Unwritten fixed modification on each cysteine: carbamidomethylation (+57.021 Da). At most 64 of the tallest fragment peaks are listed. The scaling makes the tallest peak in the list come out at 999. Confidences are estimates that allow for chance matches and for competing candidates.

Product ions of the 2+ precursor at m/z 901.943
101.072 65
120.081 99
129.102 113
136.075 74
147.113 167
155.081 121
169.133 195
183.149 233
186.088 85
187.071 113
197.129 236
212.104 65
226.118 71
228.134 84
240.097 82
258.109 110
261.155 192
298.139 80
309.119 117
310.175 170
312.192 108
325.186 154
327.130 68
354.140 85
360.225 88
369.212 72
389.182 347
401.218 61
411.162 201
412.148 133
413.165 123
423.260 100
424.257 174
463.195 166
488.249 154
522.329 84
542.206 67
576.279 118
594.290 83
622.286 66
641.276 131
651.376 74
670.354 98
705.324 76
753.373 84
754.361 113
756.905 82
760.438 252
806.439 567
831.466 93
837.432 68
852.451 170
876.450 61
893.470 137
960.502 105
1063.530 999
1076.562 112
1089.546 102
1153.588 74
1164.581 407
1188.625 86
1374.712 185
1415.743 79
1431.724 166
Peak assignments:
- 147.113: y1 +K
- 310.175: y2 +Y
- 423.260: y3 +L
- 522.329: y4 +V
- 651.376: y5 +E
- 837.432: y7 +AD
- 1063.530: y9 +PE
- 1164.581: y10 +T
- 1374.712: y12 +PI
- 1431.724: y13 +G
- 187.071: b2 +EG
- 258.109: b3 +A
- 129.102: y1-18
- 240.097: b3-18
- 354.140: b4-18
- 411.162: b5-18
- 412.148: b5-17
- 622.286: b7-17
- 298.139: internal PEA
- 312.192: internal PIT
- 369.212: internal GPIT
- 413.165: internal PEAD
- 542.206: internal PEADE
- 641.276: internal PEADEV
- 136.075: imm. Y
Best candidate: EGANGPITPEADEVLYK, high
Chemical formula: C79H123N19O29 | Calculated mass: 1801.8734 Da | Observed mass: 1801.871 Da

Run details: The digesting enzyme was trypsin. Instrument: Q Exactive HF, HCD.